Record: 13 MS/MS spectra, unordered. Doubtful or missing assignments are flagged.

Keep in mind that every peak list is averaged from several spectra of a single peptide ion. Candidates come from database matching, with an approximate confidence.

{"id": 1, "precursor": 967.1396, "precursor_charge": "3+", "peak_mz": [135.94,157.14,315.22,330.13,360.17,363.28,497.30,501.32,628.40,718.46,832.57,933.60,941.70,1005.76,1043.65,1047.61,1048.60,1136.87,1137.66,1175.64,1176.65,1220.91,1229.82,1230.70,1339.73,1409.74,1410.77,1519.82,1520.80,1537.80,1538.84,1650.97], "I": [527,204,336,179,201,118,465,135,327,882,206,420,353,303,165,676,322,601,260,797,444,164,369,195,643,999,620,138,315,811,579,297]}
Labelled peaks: {"y6": 718.46, "y6^2": 360.17, "y9": 1047.61, "y10": 1175.64, "y12": 1409.74, "y13": 1537.80, "y14": 1650.97, "y16^2": 941.70, "y17^2": 1005.76, "y19^2": 1136.87, "y21^2": 1229.82, "b2": 157.14, "b7": 628.40, "y13-H2O": 1519.82, "y21-H2O^2": 1220.91, "a6": 501.32, "Imm-Y": 135.94, "y9 isotope": 1048.60, "y10 isotope": 1176.65, "y12 isotope": 1410.77, "y13 isotope": 1538.84}
Ranked matches:
1. VGGDLSVVYQC[Carbamidomethyl]AIQAYQDTLYVHSGR: fairly high, 90%
PTMs: carbamidomethylation on C11 | Share of listed intensity explained: 75% | Order taken from the database: V1-G2, G3-L5, S6-V7, V8-Y9, C11-A12, A15-Y16, D18-L20, Y21-R26

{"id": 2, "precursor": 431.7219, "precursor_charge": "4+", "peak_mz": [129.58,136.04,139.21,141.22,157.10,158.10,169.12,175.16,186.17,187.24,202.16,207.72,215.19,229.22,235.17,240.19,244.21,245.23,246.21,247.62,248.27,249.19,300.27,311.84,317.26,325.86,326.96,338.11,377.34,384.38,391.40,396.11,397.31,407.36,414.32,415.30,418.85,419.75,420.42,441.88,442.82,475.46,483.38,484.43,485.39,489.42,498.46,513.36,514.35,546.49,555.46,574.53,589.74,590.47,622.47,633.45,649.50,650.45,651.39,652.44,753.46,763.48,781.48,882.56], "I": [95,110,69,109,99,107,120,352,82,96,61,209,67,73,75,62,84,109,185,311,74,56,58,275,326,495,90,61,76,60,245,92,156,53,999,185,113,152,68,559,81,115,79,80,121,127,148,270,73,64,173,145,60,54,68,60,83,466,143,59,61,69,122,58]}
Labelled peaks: {"y1": 175.16, "y2": 246.21, "y3": 317.26, "y4": 414.32, "y4^2": 207.72, "b3": 384.38, "b4": 513.36, "b5": 650.45, "b5^2": 325.86, "b6": 781.48, "b6^2": 391.40, "b7": 882.56, "b7^2": 441.88, "b8^2": 498.46, "b9^2": 555.46, "y2-NH3": 229.22, "y3-NH3": 300.27, "y4-NH3": 397.31, "b5-NH3": 633.45, "b6-H2O": 763.48, "b8-H2O^2": 489.42, "a4": 485.39, "a6": 753.46, "y4 isotope": 415.30, "b4 isotope": 514.35, "b5 isotope": 651.39}
Ranked matches:
1. RVQEHMTLNSNPAAR: high, 99%
PTMs: none | Share of listed intensity explained: 61% | Order taken from the database: R1-Q3, S10-N11

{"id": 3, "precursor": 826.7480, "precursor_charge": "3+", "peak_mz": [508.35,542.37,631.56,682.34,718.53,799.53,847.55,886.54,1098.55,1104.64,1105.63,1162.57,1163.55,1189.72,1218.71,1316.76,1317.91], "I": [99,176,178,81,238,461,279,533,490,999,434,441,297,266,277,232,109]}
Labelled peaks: {"y4": 542.37, "y7": 799.53, "y8": 886.54, "y10": 1162.57, "y11^2": 631.56, "b6": 718.53, "b7": 847.55, "b10": 1104.64, "b12": 1316.76, "a11": 1189.72, "b10 isotope": 1105.63, "y10 isotope": 1163.55, "b12 isotope": 1317.91}
Ranked matches:
1. RTFLSLEEAGLVEM[Oxidation]SGLSTHER: fairly high, 90%
PTMs: oxidation on M14 | Share of listed intensity explained: 83% | Order taken from the database: R1-L6, E8-G10, E13-M14, G16-S18, T19-R22

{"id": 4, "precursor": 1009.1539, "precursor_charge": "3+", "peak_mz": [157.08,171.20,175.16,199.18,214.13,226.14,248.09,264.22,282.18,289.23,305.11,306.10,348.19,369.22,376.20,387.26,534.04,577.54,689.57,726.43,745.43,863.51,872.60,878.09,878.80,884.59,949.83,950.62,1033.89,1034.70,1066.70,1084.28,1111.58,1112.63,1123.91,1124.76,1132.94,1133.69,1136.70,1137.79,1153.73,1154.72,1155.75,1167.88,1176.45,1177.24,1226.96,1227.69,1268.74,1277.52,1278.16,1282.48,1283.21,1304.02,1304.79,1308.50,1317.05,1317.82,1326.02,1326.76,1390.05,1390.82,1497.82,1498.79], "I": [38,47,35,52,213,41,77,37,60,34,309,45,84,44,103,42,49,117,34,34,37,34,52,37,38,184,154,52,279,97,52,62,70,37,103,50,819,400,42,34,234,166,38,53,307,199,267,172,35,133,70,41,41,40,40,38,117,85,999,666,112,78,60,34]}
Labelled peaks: {"y1": 175.16, "y7": 872.60, "y9": 1066.70, "y9^2": 534.04, "y10": 1153.73, "y10^2": 577.54, "y11": 1268.74, "y17^2": 949.83, "y19^2": 1033.89, "y19^3": 689.57, "y20^2": 1084.28, "y21^2": 1132.94, "y22^2": 1176.45, "y23^2": 1226.96, "y24^2": 1277.52, "y25^2": 1326.02, "y25^3": 884.59, "y27^2": 1390.05, "b2": 248.09, "b3": 305.11, "b4": 376.20, "y1-H2O": 157.08, "y10-NH3": 1136.70, "y21-H2O^2": 1123.91, "a4": 348.19, "y25-H2O^2 or y25-NH3^2": 1317.05, "y10-NH3 isotope": 1137.79, "y10 isotope": 1154.72}
Ranked matches:
1. SC[Carbamidomethyl]GAPTTSPTPAPWSGTTDSPPPAYRPIR: high, 99%
PTMs: carbamidomethylation on C2 | Share of listed intensity explained: 61% | Order taken from the database: S1-C2, P11-A12, P13-T18, P23-I28

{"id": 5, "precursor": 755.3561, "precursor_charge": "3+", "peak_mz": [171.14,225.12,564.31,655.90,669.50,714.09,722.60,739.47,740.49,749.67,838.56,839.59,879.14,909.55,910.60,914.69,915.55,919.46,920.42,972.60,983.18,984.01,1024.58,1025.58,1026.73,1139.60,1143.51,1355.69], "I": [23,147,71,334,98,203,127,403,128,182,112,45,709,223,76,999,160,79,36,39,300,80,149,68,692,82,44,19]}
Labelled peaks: {"y8": 838.56, "y9": 909.55, "y10": 1024.58, "y11": 1139.60, "y17^2": 879.14, "y18^2": 914.69, "y19^2": 983.18, "y19^3": 655.90, "y20^2": 1026.73, "y21^3": 722.60, "b13": 1355.69, "b14^2": 714.09, "y5-NH3": 564.31, "b13-H2O^2": 669.50, "y7 or b8": 739.47, "p-H2O^3": 749.67, "y8 isotope": 839.59, "y9 isotope": 910.60, "y10 isotope": 1025.58}
Ranked matches:
1. VLSHASSGRDDDDAVASTFASR: fairly high, 90%
PTMs: none | Share of listed intensity explained: 87% | Order taken from the database: S6-D11, V15-R22

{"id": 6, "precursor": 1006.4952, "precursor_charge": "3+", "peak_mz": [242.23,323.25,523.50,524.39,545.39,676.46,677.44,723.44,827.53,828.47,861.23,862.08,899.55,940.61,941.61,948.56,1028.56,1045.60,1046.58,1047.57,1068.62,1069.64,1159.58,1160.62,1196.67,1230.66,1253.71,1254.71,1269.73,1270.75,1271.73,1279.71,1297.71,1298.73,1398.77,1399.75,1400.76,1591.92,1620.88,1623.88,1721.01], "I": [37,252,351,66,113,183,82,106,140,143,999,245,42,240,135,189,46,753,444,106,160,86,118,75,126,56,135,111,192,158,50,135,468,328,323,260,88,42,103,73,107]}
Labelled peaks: {"y7": 723.44, "y9": 948.56, "y10": 1045.60, "y10^2": 523.50, "y11": 1159.58, "y12": 1230.66, "y14": 1398.77, "y17": 1623.88, "y18": 1721.01, "y18^2": 861.23, "b5": 545.39, "b8": 827.53, "b9": 940.61, "b10": 1068.62, "b11": 1196.67, "b12": 1297.71, "y10-NH3": 1028.56, "b12-H2O": 1279.71, "b26-H2O^2": 1253.71, "a12": 1269.73, "a16": 1591.92, "b9 isotope": 941.61, "y10 isotope": 1046.58, "b10 isotope": 1069.64, "y11 isotope": 1160.62, "b12 isotope": 1298.73, "y14 isotope": 1399.75}
Ranked matches:
1. TREGTPNALQQTPPGAPAANPPQGGDFEAK: fairly high, 90%
PTMs: none | Share of listed intensity explained: 79% | Order taken from the database: T1-T5, P6-A8, P14-A16, P17-A18, P22-Q23, G24-K30

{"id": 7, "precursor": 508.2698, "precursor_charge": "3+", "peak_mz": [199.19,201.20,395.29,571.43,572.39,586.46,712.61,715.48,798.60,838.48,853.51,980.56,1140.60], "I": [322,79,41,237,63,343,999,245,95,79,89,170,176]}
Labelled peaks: {"y4": 586.46, "y5": 715.48, "y7": 980.56, "y8": 1140.60, "y11^2": 712.61}
Ranked matches:
1. VGLLC[Carbamidomethyl]QHEWRPK: fairly high, 90%
PTMs: carbamidomethylation on C5 | Share of listed intensity explained: 66% | Order taken from the database: G2-L4, Q6-H7, W9-K12

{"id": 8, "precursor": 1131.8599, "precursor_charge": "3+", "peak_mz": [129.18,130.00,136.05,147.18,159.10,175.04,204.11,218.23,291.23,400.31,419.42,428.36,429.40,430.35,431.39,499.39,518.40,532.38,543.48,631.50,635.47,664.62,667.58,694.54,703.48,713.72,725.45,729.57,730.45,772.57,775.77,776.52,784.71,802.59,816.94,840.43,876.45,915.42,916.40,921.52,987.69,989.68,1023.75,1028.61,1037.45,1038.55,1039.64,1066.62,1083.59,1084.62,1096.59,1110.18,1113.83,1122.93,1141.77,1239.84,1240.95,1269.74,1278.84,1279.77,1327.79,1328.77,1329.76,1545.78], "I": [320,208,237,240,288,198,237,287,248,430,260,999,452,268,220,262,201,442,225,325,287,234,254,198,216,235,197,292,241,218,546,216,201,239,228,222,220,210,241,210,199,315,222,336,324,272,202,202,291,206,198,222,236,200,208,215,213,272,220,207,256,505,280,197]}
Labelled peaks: {"y1": 147.18, "y4": 419.42, "y5": 532.38, "y6": 631.50, "y13": 1278.84, "b8": 725.45, "b9": 840.43, "b11": 1083.59, "b12": 1269.74, "b12^2": 635.47, "b14": 1545.78, "y1-H2O": 129.18, "b11-NH3": 1066.62, "Imm-Y": 136.05, "Imm-W": 159.10, "b11 isotope": 1084.62, "y13 isotope": 1279.77}
Ranked matches:
1. SGHAGAMIDENWYIVGGGDNASGSTDTVVINASK: fairly high, 90%
PTMs: none | Share of listed intensity explained: 26% | Order taken from the database: S1-I8, E10-N11, Y13-I14, V15-A21, S22-V28, N31-S33

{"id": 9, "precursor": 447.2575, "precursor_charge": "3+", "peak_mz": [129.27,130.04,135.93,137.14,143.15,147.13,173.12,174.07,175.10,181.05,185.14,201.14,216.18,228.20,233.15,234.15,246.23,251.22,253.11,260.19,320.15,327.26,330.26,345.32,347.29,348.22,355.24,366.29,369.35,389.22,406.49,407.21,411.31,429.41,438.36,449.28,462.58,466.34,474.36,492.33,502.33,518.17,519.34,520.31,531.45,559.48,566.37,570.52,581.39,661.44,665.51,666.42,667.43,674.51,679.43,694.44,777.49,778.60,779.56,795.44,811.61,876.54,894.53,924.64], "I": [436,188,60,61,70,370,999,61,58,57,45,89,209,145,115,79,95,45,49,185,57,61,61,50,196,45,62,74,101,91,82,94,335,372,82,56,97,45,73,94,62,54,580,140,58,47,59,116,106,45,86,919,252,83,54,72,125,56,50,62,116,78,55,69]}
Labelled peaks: {"y1": 147.13, "y2": 246.23, "y3": 345.32, "y5": 559.48, "y6": 674.51, "y7": 811.61, "y7^2": 406.49, "y8": 924.64, "y10^2": 570.52, "b2": 201.14, "b6": 666.42, "b8": 894.53, "y1-H2O": 129.27, "y2-H2O": 228.20, "y3-H2O": 327.26, "y4-NH3": 429.41, "b8-H2O": 876.54, "a2": 173.12, "a3": 260.19, "b6 isotope": 667.43}
Ranked matches:
1. SISQLHDITVVK: high, 99%
PTMs: none | Share of listed intensity explained: 52% | Order taken from the database: S1-I2, S3-Q4

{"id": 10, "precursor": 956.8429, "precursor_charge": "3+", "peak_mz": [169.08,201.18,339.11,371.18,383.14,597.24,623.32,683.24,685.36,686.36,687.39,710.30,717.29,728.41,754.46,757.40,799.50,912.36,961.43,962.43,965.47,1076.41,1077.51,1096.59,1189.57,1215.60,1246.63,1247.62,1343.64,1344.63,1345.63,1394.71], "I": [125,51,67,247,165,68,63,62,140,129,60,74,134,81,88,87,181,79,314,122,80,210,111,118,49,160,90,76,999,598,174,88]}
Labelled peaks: {"y3": 371.18, "y6": 686.36, "y7": 757.40, "y9": 961.43, "y10": 1076.41, "y11": 1189.57, "y12": 1246.63, "y13": 1343.64, "b6": 685.36, "b7": 799.50, "b10": 1096.59, "b9-H2O": 965.47, "b13-H2O": 1394.71, "b14-H2O^2": 754.46, "a2": 169.08, "y6 isotope": 687.39, "y9 isotope": 962.43, "y10 isotope": 1077.51, "y12 isotope": 1247.62, "y13 isotope": 1344.63}
Ranked matches:
1. VPDILFNPSLSQTIPGIDGFADSIPVR: fairly high, 90%
PTMs: none | Share of listed intensity explained: 77% | Order taken from the database: V1-F6, P8-L10, S11-I14, G19-F20, D22-I24, P25-R27

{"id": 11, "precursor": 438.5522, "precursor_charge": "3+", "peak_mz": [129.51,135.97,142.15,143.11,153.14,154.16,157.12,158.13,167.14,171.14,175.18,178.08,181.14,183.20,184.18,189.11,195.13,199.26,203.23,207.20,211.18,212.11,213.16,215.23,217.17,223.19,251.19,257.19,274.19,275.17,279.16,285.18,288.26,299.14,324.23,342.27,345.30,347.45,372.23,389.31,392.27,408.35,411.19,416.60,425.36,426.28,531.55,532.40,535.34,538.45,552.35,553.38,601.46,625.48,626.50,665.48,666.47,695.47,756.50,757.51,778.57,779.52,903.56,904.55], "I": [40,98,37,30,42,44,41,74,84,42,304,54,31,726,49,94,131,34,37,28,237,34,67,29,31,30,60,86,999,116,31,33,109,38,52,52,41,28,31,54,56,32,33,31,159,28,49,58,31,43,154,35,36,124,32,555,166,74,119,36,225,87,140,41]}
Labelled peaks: {"y1": 175.18, "y2": 288.26, "y3": 425.36, "y4": 538.45, "y5": 625.48, "y6": 756.50, "y7": 903.56, "b2": 217.17, "b3": 274.19, "b4": 411.19, "b6^2": 345.30, "y1-NH3": 158.13, "y3-NH3": 408.35, "b3-NH3": 257.19, "a2": 189.11, "y3 isotope": 426.28, "y5 isotope": 626.50, "y6 isotope": 757.51, "y7 isotope": 904.55}
Ranked matches:
1. SEGHFMSIHLR: high, 99%
PTMs: none | Share of listed intensity explained: 39% | Order taken from the database: S1-E2

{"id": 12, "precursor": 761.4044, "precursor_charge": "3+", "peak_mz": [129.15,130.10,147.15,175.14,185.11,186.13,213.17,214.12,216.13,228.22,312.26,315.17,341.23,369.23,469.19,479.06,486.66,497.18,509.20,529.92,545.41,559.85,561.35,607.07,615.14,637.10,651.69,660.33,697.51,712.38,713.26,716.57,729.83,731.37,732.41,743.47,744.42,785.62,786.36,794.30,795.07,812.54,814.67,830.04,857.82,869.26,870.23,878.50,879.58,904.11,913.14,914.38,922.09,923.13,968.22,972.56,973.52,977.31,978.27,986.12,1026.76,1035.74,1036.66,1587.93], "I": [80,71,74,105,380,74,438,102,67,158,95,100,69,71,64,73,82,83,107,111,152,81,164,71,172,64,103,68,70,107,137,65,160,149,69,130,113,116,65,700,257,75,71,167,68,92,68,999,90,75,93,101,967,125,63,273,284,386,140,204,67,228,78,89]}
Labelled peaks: {"y1": 147.15, "y4": 545.41, "y5": 660.33, "y8": 972.56, "y8^2": 486.66, "y14": 1587.93, "y14^2": 794.30, "y15^2": 830.04, "y16^2": 878.50, "y17^2": 922.09, "y18^2": 986.12, "y19^2": 1035.74, "b2": 213.17, "b3": 312.26, "y1-H2O": 129.15, "y6-H2O": 743.47, "y14-H2O^2": 785.62, "y17-H2O^2": 913.14, "y18-H2O^2": 977.31, "y19-H2O^2": 1026.76, "b5-H2O": 509.20, "a2": 185.11, "y17^3 or y10^2": 615.14}
Ranked matches:
1. VLVQSPAPSSSQ[Deamidated]KPNTDIERK: medium, 80%
2. VLVQSPAPSSSQKPN[Deamidated]TDIERK: very low, 20%

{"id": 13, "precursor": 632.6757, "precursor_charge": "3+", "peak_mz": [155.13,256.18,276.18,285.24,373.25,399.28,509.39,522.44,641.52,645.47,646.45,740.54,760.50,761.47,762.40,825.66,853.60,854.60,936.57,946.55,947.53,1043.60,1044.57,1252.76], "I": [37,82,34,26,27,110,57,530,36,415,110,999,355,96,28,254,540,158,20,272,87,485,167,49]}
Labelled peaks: {"y5": 645.47, "y6": 760.50, "y7": 946.55, "y8": 1043.60, "y8^2": 522.44, "b6": 740.54, "b7": 853.60, "y2-H2O": 256.18, "y5 isotope": 646.45, "y6 isotope": 761.47, "b7 isotope": 854.60, "y7 isotope": 947.53, "y8 isotope": 1044.57}
Ranked matches:
1. RLVLEELPWDHSFVR: fairly high, 90%
PTMs: none | Share of listed intensity explained: 86% | Order taken from the database: R1-E6, H11-R15

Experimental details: Organism: Zea mays. Tandem mass spectra were obtained by HCD. Fragments were measured at unit resolution, so match them within 0.5 m/z.